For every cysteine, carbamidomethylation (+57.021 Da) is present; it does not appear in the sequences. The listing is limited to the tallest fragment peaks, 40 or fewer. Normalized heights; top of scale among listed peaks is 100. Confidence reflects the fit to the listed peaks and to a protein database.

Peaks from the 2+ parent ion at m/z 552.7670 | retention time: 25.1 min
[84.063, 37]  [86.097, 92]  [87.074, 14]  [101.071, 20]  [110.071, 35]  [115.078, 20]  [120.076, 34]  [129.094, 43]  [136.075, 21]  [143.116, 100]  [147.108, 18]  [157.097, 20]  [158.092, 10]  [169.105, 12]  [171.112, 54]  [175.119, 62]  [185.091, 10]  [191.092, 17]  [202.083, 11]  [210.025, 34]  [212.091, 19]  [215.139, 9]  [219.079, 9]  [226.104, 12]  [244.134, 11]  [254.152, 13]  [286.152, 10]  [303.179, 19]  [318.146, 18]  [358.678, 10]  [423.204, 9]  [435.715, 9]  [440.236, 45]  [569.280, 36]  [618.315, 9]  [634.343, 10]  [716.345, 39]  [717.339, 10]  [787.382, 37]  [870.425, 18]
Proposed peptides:
1) GLM[Oxidation]AFEHQR [near certain, 99%]
PTMs: oxidation on M3; Chemical formula: C47H73N15O14S; Theoretical neutral mass: 1103.5182 Da; Backbone bonds with an ion: 7 of 8; Source protein: Neutral alpha-glucosidase AB (Ganab, Q8BHN3); Position in protein: 174-182; Measured neutral mass: 1103.519 Da
Identified fragments: a2 (143.116), imm L/I (86.097), y1 (175.119), b2 (171.112), y3 (440.236), y5 (716.345), y6 (787.382), y4 (569.280), imm H (110.071), imm Q (101.071), y2 (303.179), b3 (318.146), y7-CH4SO (870.425), b3-CH4SO (254.152), y2-NH3 (286.152), y1-NH3 (158.092), y5^2+ (358.678), int M[Oxidation]A (219.079), y3-NH3 (423.204)

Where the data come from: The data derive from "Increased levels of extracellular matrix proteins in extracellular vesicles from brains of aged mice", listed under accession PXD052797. The origin of the sample is Mus musculus. Sample details: strain: C57BL/6J; material: brain extracellular vesicles. Protein cleavage by trypsin. MS/MS acquired on Q Exactive HF.